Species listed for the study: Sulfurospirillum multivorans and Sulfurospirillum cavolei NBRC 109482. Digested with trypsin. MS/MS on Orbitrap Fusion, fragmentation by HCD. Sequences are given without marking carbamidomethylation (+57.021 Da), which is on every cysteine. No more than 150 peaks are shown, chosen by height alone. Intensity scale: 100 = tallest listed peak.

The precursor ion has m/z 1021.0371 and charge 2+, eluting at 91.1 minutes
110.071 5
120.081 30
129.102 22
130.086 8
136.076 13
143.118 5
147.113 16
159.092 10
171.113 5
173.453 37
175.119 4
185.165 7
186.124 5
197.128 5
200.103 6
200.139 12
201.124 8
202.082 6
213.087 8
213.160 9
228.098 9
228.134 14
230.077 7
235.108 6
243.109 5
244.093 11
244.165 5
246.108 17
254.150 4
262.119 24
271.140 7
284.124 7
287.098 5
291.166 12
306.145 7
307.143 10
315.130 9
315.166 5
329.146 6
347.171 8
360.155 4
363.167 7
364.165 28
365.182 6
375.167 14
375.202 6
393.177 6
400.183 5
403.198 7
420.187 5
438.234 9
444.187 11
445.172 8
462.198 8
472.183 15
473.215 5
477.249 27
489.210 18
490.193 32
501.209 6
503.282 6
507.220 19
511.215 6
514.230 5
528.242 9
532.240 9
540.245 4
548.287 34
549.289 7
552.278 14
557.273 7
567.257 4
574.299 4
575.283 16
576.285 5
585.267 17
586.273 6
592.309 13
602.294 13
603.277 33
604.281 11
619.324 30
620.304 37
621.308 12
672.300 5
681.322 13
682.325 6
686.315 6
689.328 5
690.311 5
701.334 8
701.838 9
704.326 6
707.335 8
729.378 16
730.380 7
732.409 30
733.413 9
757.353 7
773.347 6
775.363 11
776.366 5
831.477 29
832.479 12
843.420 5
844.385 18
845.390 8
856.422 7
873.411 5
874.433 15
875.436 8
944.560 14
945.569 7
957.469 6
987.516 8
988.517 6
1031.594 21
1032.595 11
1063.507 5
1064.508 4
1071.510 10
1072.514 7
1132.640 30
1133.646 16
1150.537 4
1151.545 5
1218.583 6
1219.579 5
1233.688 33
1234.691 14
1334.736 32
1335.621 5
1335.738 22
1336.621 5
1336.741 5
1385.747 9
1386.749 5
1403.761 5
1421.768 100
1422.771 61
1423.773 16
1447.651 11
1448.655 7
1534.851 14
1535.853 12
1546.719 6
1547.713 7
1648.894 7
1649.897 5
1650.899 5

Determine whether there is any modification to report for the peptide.
No, nothing to report.

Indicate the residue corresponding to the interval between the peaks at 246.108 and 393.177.
For a gap of 147.069, the match is phenylalanine (F), with residue mass 147.068.

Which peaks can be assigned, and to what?
120.081 imm F, 129.102 y1-H2O, 130.086 y1-NH3, 143.118 int LG-CO, 147.113 y1, 171.113 int LG, 185.165 int IV-CO, 200.139 int NI-CO, 201.124 int IS, 213.160 int IV, 228.098 b3-H2O, 228.134 int NI, 246.108 b3, 262.119 int FN, 306.145 int GTF, 307.143 y2, 315.166 int NIS, 363.167 int TFN, 364.165 y3, 365.182 a4, 375.167 b4-H2O, 375.202 int FNI, 393.177 b4, 420.187 int GTFN, 477.249 y4, 489.210 b5-H2O, 490.193 b5-NH3, 507.220 b5, 548.287 y5, 549.289 y5 isotope, 592.309 a6, 602.294 b6-H2O, 603.277 b6-NH3, 604.281 b6-NH3 isotope, 619.324 y6, 620.304 b6, 621.308 b6 isotope, 689.328 b7-H2O, 690.311 b7-NH3, 707.335 b7, 732.409 y7, 733.413 y7 isotope, 831.477 y8, 832.479 y8 isotope, 944.560 y9, 945.569 y9 isotope, 1031.594 y10, 1032.595 y10 isotope, 1132.640 y11, 1133.646 y11 isotope, 1233.688 y12, 1234.691 y12 isotope, 1334.736 y13, 1335.738 y13 isotope, 1336.741 y13 2nd isotope, 1403.761 y14-H2O, 1421.768 y14, 1422.771 y14 isotope, 1423.773 y14 2nd isotope, 1534.851 y15, 1535.853 y15 isotope, 1648.894 y16, 1649.897 y16 isotope, 1650.899 y16 2nd isotope

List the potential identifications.
  SGTFNISTTTSIVLAALGCK (confident, 99%)